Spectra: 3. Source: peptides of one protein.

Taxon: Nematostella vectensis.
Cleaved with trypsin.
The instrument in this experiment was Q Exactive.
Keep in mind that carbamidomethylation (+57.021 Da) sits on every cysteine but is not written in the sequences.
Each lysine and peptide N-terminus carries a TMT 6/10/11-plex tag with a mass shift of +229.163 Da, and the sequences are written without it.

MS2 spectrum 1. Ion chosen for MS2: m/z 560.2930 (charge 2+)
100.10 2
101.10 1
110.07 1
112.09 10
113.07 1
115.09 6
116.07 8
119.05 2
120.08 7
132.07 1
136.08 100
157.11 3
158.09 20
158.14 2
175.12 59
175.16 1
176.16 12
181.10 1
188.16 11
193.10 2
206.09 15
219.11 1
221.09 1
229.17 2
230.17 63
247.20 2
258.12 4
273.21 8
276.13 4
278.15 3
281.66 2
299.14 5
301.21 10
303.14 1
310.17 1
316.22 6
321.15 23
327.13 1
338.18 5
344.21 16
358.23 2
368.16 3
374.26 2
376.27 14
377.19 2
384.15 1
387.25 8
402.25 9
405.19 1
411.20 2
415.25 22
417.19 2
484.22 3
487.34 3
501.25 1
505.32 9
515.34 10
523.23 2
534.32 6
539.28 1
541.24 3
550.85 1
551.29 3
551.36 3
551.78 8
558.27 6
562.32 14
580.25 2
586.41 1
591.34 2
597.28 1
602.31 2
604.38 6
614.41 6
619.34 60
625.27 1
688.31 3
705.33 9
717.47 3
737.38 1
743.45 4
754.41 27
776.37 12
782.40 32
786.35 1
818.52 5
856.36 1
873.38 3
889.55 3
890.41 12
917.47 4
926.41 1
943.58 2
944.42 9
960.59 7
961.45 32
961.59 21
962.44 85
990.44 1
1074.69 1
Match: NAFGYYR
Certainty: secure
Other possibilities: none close
Fragment annotation: 112.09 = imm(R-NH3); 120.08 = imm(F); 136.08 = imm(Y); 157.11 = y1-H2O; 158.09 = y1-NH3; 175.12 = y1; 193.10 = int GY-CO; 219.11 = int AF; 221.09 = int GY; 230.17 = cleaved tag; 276.13 = int AFG; 299.14 = int YY-CO; 316.22 = a1; 321.15 = y2-NH3; 327.13 = int YY; 338.18 = y2; 344.21 = b1; 368.16 = int FGY; 384.15 = int GYY; 387.25 = a2; 415.25 = b2; 484.22 = y3-NH3; 501.25 = y3; 534.32 = a3; 541.24 = y4-NH3; 551.29 = precursor-H2O(2+); 551.78 = precursor-NH3(2+); 558.27 = y4; 562.32 = b3; 591.34 = a4; 602.31 = b4-NH3; 619.34 = b4; 688.31 = y5-NH3; 705.33 = y5; 754.41 = a5; 776.37 = y6; 782.40 = b5

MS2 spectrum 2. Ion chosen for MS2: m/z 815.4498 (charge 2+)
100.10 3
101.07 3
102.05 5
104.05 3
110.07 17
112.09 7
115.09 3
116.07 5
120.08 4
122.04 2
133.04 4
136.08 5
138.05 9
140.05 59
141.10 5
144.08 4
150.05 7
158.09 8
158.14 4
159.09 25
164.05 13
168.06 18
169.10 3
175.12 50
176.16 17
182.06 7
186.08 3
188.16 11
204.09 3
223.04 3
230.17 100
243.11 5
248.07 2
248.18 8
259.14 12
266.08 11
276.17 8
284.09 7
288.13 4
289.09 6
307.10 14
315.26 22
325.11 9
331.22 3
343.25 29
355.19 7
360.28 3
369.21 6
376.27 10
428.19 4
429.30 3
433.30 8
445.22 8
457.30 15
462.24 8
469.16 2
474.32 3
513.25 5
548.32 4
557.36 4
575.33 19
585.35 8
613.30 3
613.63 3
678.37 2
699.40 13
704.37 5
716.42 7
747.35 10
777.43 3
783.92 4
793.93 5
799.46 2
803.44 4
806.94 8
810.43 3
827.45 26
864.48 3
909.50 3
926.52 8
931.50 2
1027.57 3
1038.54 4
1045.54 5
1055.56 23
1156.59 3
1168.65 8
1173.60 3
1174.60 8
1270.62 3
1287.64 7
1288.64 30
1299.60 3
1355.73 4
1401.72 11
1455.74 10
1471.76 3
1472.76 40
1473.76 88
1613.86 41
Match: LNQNQVEIWTR
Certainty: secure
Other possibilities: none close
Fragment annotation: 101.07 = imm(Q); 102.05 = imm(E); 112.09 = imm(R-NH3); 158.09 = y1-NH3; 159.09 = imm(W); 175.12 = y1; 230.17 = cleaved tag; 259.14 = y2-NH3; 276.17 = y2; 315.26 = a1; 343.25 = b1; 429.30 = a2; 445.22 = y3-NH3; 457.30 = b2; 462.24 = y3; 557.36 = a3; 575.33 = y4; 585.35 = b3; 699.40 = b4; 704.37 = y5; 799.46 = a5; 803.44 = y6; 810.43 = b5-NH3; 827.45 = b5; 909.50 = b6-NH3; 926.52 = b6; 931.50 = y7; 1027.57 = a7; 1038.54 = b7-NH3; 1045.54 = y8; 1055.56 = b7; 1168.65 = b8; 1173.60 = y9; 1270.62 = y10-NH3; 1287.64 = y10

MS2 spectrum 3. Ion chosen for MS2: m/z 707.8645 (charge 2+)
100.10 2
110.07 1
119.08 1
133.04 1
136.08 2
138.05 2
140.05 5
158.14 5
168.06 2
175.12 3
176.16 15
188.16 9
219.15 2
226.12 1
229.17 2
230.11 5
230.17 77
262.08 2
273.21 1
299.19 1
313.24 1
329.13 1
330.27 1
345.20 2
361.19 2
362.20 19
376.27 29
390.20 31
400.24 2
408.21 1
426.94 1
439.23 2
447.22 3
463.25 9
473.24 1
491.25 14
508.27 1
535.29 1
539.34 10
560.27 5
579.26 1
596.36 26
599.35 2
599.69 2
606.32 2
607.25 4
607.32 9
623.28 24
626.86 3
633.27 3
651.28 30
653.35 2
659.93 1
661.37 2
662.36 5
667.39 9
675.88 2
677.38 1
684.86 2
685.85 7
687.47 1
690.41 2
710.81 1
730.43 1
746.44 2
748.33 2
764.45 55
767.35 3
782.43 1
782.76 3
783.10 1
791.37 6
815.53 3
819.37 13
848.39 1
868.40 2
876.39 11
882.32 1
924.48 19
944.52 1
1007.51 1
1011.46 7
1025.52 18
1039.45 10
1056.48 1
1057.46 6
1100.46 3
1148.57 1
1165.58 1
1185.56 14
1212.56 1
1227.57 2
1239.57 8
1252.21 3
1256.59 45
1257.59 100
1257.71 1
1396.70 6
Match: CTCPAGYK
Certainty: secure
Other possibilities: none close
Fragment annotation: 133.04 = imm(C(cam)); 136.08 = imm(Y); 226.12 = int PAG; 230.17 = cleaved tag; 262.08 = int TC; 329.13 = int CPA; 362.20 = a1; 376.27 = y1; 390.20 = b1; 463.25 = a2; 473.24 = b2-H2O; 491.25 = b2; 539.34 = y2; 596.36 = y3; 623.28 = a3; 633.27 = b3-H2O; 651.28 = b3; 667.39 = y4; 748.33 = b4; 764.45 = y5; 791.37 = a5; 819.37 = b5; 848.39 = a6; 876.39 = b6; 924.48 = y6; 1007.51 = y7-H2O; 1011.46 = a7; 1025.52 = y7; 1039.45 = b7

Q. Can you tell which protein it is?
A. EGF-like domain-containing protein (NEMVEDRAFT_v1g182469, A7RVN4).

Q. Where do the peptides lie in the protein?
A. CTCPAGYK (383-390), NAFGYYR (419-425), LNQNQVEIWTR (514-524).

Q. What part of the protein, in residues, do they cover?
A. 26 of the 564 residues, or 5%.